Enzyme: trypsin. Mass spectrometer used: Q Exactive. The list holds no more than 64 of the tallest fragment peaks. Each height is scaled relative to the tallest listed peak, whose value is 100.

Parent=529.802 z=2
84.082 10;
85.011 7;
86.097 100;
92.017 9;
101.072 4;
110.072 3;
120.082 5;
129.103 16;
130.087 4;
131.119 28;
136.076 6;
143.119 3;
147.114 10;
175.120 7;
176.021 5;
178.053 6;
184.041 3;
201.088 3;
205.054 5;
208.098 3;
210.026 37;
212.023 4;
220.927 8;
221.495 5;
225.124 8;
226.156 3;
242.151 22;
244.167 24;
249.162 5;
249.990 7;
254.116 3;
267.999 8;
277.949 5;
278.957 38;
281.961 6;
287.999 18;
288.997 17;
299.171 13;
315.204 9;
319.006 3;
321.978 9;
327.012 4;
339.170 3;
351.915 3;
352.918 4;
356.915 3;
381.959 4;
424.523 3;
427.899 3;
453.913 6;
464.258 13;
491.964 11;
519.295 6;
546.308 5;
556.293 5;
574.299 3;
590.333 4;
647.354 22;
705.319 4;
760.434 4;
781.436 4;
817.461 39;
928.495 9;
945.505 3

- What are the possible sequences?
  IQGIGAGFAPK
Certainty: firm, 99%

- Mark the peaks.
  y1 147.11, y2 244.17, y3 315.20, y5 519.30, y6 590.33, y7 647.35, y8 760.43, y9 817.46, b2 242.15, b3 299.17, y1-18 129.10, y1-17 130.09, y2-18 226.16, y10-17 928.50, b2-17 225.12, Imm-K-17 84.08, Imm-L/I 86.10, Imm-Q 101.07, Imm-F 120.08

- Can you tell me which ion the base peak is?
  m/z 86.097 is labelled Imm-L/I, which refers to the immonium ion of leucine or isoleucine.